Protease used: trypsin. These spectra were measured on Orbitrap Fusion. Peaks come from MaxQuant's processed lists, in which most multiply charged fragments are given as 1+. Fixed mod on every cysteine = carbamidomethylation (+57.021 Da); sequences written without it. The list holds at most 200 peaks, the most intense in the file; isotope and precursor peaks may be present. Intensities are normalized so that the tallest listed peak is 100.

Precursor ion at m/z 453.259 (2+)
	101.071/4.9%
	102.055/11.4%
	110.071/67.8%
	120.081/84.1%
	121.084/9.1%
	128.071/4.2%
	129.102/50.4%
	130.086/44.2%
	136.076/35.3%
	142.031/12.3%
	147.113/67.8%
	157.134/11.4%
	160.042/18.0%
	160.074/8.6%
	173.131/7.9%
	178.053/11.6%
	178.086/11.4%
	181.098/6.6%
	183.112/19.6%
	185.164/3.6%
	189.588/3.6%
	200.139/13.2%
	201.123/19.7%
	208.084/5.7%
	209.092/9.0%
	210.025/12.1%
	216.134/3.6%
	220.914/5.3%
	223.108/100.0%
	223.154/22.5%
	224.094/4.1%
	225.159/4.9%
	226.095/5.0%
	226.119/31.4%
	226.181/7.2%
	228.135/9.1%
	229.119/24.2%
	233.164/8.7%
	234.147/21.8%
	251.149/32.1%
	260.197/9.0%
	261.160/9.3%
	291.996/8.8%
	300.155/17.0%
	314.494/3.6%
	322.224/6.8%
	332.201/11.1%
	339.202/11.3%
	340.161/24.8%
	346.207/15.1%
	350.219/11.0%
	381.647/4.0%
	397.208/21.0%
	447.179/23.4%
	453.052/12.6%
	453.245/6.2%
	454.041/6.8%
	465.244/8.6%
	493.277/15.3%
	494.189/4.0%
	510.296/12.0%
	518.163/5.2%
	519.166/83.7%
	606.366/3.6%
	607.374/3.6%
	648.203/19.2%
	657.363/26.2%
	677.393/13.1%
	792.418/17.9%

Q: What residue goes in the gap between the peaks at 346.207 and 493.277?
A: A gap of 147.070 fits phenylalanine (F), residue mass 147.068.

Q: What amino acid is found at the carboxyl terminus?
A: Lysine, symbol K.

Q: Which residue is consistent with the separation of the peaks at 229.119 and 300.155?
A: The gap amounts to 71.036; the matching residue is alanine (A) at residue mass 71.037.

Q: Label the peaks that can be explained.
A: 101.071 [immonium Q], 120.081 [immonium F], 121.084 [immonium F isotope], 129.102 [y1-H2O], 130.086 [y1-NH3], 147.113 [y1], 201.123 [a2], 229.119 [b2], 300.155 [b3], 339.202 [y6²⁺], 346.207 [y3], 493.277 [y4], 606.366 [y5], 677.393 [y6], 792.418 [y7]

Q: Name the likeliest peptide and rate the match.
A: LDALFAQK
Match probability: 95%

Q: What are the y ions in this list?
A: y1, y3, y4, y5, y6 and y7.

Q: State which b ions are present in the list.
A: b2 and b3.

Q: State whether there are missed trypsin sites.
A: The peptide contains none.